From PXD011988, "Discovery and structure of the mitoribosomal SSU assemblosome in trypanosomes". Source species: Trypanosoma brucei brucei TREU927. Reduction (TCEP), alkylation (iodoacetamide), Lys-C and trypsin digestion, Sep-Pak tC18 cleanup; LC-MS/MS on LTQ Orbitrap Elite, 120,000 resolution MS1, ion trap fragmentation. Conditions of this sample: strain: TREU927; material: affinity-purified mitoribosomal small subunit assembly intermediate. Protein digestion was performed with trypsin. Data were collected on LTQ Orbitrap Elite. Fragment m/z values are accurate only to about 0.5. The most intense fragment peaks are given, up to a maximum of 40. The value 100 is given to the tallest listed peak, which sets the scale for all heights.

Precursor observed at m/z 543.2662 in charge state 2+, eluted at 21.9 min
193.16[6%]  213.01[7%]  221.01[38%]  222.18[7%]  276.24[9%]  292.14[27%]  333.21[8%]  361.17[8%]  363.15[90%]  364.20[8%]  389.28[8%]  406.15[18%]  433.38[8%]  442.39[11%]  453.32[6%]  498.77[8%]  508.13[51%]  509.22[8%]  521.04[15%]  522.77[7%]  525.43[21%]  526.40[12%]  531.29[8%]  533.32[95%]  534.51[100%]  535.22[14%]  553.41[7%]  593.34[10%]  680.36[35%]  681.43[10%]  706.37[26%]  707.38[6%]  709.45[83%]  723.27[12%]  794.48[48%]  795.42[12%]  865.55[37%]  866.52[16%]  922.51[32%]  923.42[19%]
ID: YGANFGISEK 0.99
Calculated mass: 1084.5189 Da; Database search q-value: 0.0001; Protein: Uncharacterized protein (Tb11.01.2370, Q383L9); Position in protein: 99-108; Measured neutral mass: 1084.518 Da
Marked peaks:
ion	m/z
a(2)	193.16
b(2)	221.01
y(2)	276.24
b(3)	292.14
y(3)	363.15
y(3) iso1	364.20
b(4)	406.15
y(8)^2	433.38
y(5)	533.32
parent-H2O^2	534.51
b(5)-H2O	535.22
b(5)	553.41
b(6)-NH3	593.34
y(6)	680.36
y(6) iso1	681.43
b(7)-NH3	706.37
b(7)-NH3 iso1	707.38
b(7)	723.27
y(7)	794.48
y(7) iso1	795.42
y(8)	865.55
y(8) iso1	866.52
y(9)	922.51
y(9) iso1	923.42